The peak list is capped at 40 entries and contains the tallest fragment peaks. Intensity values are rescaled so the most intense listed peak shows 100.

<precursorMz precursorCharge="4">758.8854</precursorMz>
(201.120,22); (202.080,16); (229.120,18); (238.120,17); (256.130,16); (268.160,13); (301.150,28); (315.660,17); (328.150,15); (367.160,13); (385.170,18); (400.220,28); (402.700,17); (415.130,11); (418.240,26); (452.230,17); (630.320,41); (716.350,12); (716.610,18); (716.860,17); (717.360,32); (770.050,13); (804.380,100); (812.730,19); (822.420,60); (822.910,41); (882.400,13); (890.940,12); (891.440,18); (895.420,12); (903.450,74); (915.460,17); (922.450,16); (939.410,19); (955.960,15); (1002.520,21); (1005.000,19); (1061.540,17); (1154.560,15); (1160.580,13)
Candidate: IGPTEVENALVEHPAVSESAVVSSPDKDR (0.90)
Modified residues: none | Theoretical neutral mass: 3031.5098 Da | Mass error: +0.9 ppm | Cleavages seen: 13 of 28 | Organism: Rattus norvegicus | Neutral mass: 3031.512 Da | Order not fixed by the main ion series: I1-P3, T4-V6, E7-A9, V11-E12, P14-E18, S19-A20, P25-D26, K27-R29
Peak identities:
  418.240 y3
  630.320 y5
  315.660 y5++
  717.360 y6
  804.380 y7
  402.700 y7++
  903.450 y8
  452.230 y8++
  1002.520 y9
  1160.580 y11
  822.420 y16++
  890.940 y17++
  1005.000 y19++
  1061.540 y20++
  812.730 y23+++
  922.450 y26+++
  229.120 internal-EV
  238.120 internal-GPT-H2O
  256.130 internal-GPT
  328.150 internal-PTE
  385.170 internal-GPTE
  891.440 y17++ iso1

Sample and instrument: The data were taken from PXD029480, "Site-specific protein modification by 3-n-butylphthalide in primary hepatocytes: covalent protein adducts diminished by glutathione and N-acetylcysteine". Source species: Rattus norvegicus. Proteins were proteolysed with trypsin. These spectra were measured on Q Exactive HF-X.